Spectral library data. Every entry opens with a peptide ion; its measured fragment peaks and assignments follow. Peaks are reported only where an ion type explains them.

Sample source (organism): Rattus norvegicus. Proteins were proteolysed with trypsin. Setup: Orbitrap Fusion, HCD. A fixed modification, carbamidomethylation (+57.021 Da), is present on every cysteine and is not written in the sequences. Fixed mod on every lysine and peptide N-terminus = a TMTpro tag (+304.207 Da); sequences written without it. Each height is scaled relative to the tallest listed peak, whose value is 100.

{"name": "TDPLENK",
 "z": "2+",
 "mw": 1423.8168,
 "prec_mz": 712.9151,
 "mz_array": [183.149,211.144,305.214,340.187,378.267,406.262,451.320,454.230,503.279,521.289,548.336,565.363,600.335,618.342,676.394,694.406,703.431,703.910,704.403,731.426,807.489,832.473,860.468,886.530,887.516,904.542,974.511,1019.569],
 "intensity_array": [2,2,21,3,4,16,20,2,4,100,2,23,4,2,2,16,5,3,2,10,4,3,13,2,4,60,6,6],
 "annotation": ["internal PL-CO","internal PL","cleaved tag","internal PLE","a1","b1","y1","internal PLEN","b2-H2O","b2","y2-NH3","y2","b3-H2O","b3","y3-H2O","y3","a4","precursor-H2O++","precursor-NH3++","b4","y4","a5","b5","y5-H2O","y5-NH3","y5","b6","y6"]}
Reliability: firm, 99%